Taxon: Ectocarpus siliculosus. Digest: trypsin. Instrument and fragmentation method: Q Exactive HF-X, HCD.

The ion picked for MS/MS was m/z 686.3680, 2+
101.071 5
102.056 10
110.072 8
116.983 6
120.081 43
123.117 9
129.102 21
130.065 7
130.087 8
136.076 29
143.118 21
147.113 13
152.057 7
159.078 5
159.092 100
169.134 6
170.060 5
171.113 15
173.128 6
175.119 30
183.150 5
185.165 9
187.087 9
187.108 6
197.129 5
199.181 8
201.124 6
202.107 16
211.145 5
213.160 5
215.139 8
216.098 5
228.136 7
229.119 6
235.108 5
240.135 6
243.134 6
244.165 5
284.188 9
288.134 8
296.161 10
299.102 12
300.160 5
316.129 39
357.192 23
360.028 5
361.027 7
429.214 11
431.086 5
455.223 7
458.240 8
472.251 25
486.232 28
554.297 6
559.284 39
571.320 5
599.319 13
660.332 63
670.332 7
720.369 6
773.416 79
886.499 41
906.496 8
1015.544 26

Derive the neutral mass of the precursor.
It comes to 1370.721 Da, via (m/z − 1.00728) × 2.

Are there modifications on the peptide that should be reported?
The answer is no.

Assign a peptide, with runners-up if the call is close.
{"GLWEILTSPAER": "99%"}

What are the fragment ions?
m/z 175.119: y1
m/z 472.251: y4
m/z 559.284: y5
m/z 660.332: y6
m/z 773.416: y7
m/z 886.499: y8
m/z 1015.544: y9
m/z 171.113: b2
m/z 357.192: b3
m/z 486.232: b4
m/z 599.319: b5
m/z 455.223: y4-NH3
m/z 143.118: a2
m/z 458.240: a4
m/z 571.320: a5
m/z 197.129: internal LT-H2O
m/z 215.139: internal LT
m/z 243.134: internal EI
m/z 288.134: internal WE-CO
m/z 316.129: internal WE
m/z 429.214: internal LWE
m/z 102.056: imm(E)
m/z 159.092: imm(W)

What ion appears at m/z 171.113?
Assignment for m/z 171.113: b2, i.e. the first 2 residues (GL), charge 1+.

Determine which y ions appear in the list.
y1, y4, y5, y6, y7, y8 and y9.

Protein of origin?
USP domain-containing protein (Esi_0206_0060, D8LIA1), residues 319 to 330.

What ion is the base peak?
m/z 159.092: imm(W), the immonium ion of tryptophan.